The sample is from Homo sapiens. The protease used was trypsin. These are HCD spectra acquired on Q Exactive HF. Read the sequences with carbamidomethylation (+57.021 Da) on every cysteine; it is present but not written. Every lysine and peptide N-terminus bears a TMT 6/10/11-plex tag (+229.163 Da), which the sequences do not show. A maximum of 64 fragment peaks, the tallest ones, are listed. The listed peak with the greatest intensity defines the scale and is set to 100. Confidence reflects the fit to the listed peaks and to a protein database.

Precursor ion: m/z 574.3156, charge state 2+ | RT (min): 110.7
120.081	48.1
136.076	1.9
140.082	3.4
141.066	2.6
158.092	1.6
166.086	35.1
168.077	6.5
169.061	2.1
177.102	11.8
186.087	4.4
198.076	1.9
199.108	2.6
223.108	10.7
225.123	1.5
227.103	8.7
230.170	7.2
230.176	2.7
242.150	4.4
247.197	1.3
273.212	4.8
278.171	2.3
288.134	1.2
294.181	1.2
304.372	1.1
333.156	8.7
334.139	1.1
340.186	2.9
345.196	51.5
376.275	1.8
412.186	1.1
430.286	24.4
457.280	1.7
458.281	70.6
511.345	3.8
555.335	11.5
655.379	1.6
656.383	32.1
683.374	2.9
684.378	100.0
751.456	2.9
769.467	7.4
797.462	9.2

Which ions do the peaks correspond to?
166.086 [y(1)], 223.108 [y(2)], 345.196 [b(1)], 458.281 [b(2)], 555.335 [b(3)], 684.378 [b(4)], 797.462 [b(5)], 333.156 [y(3)-H2O], 334.139 [y(3)-NH3], 430.286 [a(2)], 656.383 [a(4)], 769.467 [a(5)], 158.092 [int. QG-CO], 186.087 [int. QG], 199.108 [int. PE-CO], 227.103 [int. PE], 242.150 [int. LQ], 340.186 [int. IPE], 120.081 [imm F], 230.170 [intact tag]

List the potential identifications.
DIPELQGF
Reliability: 99%
Next best: -

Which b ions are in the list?
b1, b2, b3, b4 and b5.

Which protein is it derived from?
Acetoacetyl-CoA synthetase (AACS, Q86V21), residues 665 to 672.

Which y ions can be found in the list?
y1 and y2.

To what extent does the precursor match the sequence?
Since the calculated m/z is 574.3135, the error works out to +3.7 ppm.